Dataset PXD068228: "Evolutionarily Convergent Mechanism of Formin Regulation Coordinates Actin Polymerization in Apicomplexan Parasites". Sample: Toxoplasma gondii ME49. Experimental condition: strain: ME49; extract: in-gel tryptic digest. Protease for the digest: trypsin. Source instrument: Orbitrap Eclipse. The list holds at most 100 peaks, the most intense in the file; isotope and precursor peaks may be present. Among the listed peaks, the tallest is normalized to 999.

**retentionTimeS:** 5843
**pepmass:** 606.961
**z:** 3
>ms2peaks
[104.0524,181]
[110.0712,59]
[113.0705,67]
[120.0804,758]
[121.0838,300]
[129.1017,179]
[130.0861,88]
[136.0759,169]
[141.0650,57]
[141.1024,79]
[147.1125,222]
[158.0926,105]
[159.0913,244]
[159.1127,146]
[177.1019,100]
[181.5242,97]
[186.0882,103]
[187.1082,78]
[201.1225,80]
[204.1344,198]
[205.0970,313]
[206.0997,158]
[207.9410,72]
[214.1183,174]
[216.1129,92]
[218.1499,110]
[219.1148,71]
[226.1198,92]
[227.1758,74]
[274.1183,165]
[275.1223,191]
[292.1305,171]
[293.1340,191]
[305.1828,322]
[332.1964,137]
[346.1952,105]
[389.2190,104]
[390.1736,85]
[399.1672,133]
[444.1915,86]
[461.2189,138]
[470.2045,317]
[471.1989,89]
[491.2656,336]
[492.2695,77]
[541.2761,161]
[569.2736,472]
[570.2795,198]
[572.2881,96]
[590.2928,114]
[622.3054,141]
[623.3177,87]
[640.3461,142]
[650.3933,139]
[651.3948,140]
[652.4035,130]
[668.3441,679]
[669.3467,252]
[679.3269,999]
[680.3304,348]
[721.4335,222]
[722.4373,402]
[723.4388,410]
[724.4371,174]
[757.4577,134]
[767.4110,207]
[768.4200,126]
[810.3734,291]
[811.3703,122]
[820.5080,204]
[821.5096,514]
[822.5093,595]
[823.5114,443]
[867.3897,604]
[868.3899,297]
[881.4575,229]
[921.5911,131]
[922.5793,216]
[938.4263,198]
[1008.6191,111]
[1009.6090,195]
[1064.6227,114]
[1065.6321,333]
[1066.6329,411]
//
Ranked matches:
- VPDWAVVNAGMGMWTGK	secure, 99%
Mods: none | Elemental formula: C82H123N21O22S2 | Share of listed intensity explained: 44% | Bonds covered: 12 of 16 | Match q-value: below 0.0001 | Source protein: Rhoptry neck protein RON5 (RON5, S8ERS3) | Location: 1482-1498 | Protein's organism: Toxoplasma gondii | Neutral mass: 1817.861 Da | Order not fixed by the main ion series: V1-A5
Fragment assignments:
y6: 679.3269
b6: 668.3441
y8: 867.3897
b5: 569.2736
y6 isotope: 680.3304
y4: 491.2656
y3: 305.1828
internal-PDWA: 470.2045
y8 isotope: 868.3899
y7: 810.3734
b6 isotope: 669.3467
Imm-W: 159.0913
b8: 881.4575
y1: 147.1125
b7: 767.4110
y2: 204.1344
y9: 938.4263
b5 isotope: 570.2795
Imm-M: 104.0524
y1-H2O: 129.1017
a5: 541.2761
a6: 640.3461
y5: 622.3054
internal-PDW: 399.1672
b7 isotope: 768.4200
y7 isotope: 811.3703
y1-NH3: 130.0861
y2-NH3: 187.1082
y4 isotope: 492.2695